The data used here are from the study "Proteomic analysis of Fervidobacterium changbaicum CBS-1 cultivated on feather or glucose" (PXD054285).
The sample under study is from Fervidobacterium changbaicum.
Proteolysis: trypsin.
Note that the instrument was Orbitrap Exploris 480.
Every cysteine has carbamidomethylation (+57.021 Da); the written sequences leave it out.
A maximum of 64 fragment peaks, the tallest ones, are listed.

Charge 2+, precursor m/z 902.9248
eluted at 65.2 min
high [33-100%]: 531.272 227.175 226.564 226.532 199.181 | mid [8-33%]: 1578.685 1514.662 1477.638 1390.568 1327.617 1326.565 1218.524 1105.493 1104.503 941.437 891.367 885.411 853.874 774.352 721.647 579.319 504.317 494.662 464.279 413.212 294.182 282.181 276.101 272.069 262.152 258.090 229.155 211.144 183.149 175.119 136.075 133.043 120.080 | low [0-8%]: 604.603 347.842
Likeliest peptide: ILTSGDNYNTM[Oxidation]DGLFK
Confidence: 0.99
Also possible: n/a
Modified residues: oxidation on M11
Elemental formula: C78H121N19O28S
Calculated mass: 1803.8349 Da
Bonds covered: 9 of 15
From protein: Maltose ABC transporter substrate-binding protein (CBS1_02385, A0ABX5QQG3)
Position in protein: 223-238
Species: Fervidobacterium changbaicum
Measured neutral mass: 1803.835 Da
Residues whose order the peaks leave open: G5-D6, N9-M11, G13-L14, F15-K16
Fragment matches: y2+ at 294.182; y4+ at 464.279; y5+ at 579.319; y8+ at 941.437; y9+ at 1104.503; y10+ at 1218.524; y12+ at 1390.568; y13+ at 1477.638; y14+ at 1578.685; b2+ at 227.175; a2+ at 199.181; F immonium at 120.080; Y immonium at 136.075